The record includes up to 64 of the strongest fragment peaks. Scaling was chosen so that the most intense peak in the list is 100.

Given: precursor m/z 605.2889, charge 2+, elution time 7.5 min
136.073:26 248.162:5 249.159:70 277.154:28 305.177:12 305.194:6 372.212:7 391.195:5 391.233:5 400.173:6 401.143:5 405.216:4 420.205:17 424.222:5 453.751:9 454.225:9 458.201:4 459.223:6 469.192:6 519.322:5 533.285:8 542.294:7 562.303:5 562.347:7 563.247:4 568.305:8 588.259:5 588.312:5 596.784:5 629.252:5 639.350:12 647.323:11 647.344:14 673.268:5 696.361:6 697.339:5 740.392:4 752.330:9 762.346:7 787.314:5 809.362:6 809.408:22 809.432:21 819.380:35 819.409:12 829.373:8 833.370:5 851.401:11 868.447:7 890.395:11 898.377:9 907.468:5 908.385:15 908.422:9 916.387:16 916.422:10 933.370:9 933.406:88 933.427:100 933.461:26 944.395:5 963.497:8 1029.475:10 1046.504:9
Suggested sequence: YLNGDNIDGTK
Confidence: confident
Competing matches: n/a
Modified residues: none
Mass error: -3.4 ppm
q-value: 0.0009
Order not shown by the fragments: T10-K11
Annotated peaks: 248.16 = y2; 305.18 = y3; 420.21 = y4; 533.29 = y5; 647.34 = y6; 762.35 = y7; 819.38 = y8; 933.43 = y9; 1046.50 = y10; 277.15 = b2; 391.20 = b3; 563.25 = b5; 916.39 = y9-NH3; 458.20 = y9-H2O++; 1029.48 = y10-NH3; 944.40 = b9-H2O; 249.16 = a2; 596.78 = p-NH3++; 136.07 = imm(Y)

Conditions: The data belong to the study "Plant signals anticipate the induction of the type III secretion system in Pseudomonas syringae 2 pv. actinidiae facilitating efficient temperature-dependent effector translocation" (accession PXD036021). Source organism: Pseudomonas syringae. Culture supernatants concentrated (3 kDa), acetone precipitated, solubilized in urea/thiourea/CHAPS, trypsin digested; micro-LC C18, TripleTOF 5600+, DDA and DIA (SWATH) label-free. Digestion protease: trypsin. The mass spectrometer was TripleTOF 5600.